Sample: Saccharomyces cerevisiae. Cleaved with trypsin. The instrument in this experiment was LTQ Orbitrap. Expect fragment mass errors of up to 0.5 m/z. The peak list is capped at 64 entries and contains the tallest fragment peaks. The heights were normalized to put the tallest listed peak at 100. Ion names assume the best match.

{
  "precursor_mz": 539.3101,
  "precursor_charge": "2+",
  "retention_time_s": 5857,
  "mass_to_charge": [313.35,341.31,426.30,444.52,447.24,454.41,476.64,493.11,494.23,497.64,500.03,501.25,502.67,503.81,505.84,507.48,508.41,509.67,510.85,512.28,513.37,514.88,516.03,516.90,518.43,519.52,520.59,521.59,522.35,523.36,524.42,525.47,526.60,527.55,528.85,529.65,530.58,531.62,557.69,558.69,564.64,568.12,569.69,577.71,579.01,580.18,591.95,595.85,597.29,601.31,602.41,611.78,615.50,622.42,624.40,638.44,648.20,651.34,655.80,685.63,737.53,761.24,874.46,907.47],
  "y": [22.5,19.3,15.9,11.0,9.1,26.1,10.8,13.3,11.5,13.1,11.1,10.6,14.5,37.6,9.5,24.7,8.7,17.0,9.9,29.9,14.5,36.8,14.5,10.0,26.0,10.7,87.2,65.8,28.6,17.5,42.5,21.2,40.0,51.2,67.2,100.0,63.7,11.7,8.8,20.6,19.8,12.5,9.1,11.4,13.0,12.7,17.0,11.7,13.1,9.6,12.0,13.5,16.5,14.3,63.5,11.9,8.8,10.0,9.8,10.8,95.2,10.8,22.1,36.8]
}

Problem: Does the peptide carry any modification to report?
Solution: The answer is yes: carbamidomethylation on C6.

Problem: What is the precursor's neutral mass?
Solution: 1076.606 Da, i.e. (m/z − 1.00728) × 2.

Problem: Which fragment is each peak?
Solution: 624.40 (y_5) | 737.53 (y_6) | 907.47 (y_8) | 341.31 (b_4) | 454.41 (b_5)

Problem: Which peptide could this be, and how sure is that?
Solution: GLGLIC[Carbamidomethyl]FLGK
Match confidence: high, 99%

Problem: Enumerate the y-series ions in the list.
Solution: y5, y6 and y8.

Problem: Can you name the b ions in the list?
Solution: b4 and b5.